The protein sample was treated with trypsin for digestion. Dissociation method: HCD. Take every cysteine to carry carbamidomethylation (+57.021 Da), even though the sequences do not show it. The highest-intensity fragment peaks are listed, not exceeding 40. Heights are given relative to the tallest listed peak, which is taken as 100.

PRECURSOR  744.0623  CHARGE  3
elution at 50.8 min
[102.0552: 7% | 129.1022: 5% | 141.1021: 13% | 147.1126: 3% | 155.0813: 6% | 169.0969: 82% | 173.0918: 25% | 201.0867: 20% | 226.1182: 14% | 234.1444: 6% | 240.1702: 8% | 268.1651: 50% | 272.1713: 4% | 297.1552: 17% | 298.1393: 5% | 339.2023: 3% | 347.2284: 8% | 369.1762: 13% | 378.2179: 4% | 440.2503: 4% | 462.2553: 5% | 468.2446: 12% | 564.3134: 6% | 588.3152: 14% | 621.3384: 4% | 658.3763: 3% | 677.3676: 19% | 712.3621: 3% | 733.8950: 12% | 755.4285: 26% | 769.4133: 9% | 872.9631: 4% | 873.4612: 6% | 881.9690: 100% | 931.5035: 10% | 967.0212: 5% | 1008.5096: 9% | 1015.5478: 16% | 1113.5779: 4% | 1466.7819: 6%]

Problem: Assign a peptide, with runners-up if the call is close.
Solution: AEPAVPQAPQKTQEPPVDLSK
Assignment confidence: 0.99

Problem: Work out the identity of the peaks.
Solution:
m/z 147.11: y1 +K
m/z 234.14: y2 +S
m/z 347.23: y3 +L
m/z 462.26: y4 +D
m/z 658.38: y6 +PV
m/z 755.43: y7 +P
m/z 378.22: y7^2
m/z 1113.58: y10 +TQE
m/z 621.34: y11^2 +K
m/z 1466.78: y13 +PQ
m/z 733.90: y13^2
m/z 769.41: y14^2 +A
m/z 881.97: y16^2 +PQ
m/z 931.50: y17^2 +V
m/z 967.02: y18^2 +A
m/z 1015.55: y19^2 +P
m/z 677.37: y19^3
m/z 201.09: b2 +AE
m/z 298.14: b3 +P
m/z 369.18: b4 +A
m/z 468.24: b5 +V
m/z 129.10: y1-H2O
m/z 872.96: y16-H2O^2
m/z 873.46: y16-NH3^2
m/z 173.09: a2
m/z 440.25: a5
m/z 141.10: int. PA-CO
m/z 169.10: int. PA
m/z 226.12: int. PQ
m/z 268.17: int. PAV
m/z 297.16: int. PQA
m/z 564.31: int. PAVPQA
m/z 712.36: int. PQKTQE
m/z 102.06: immonium E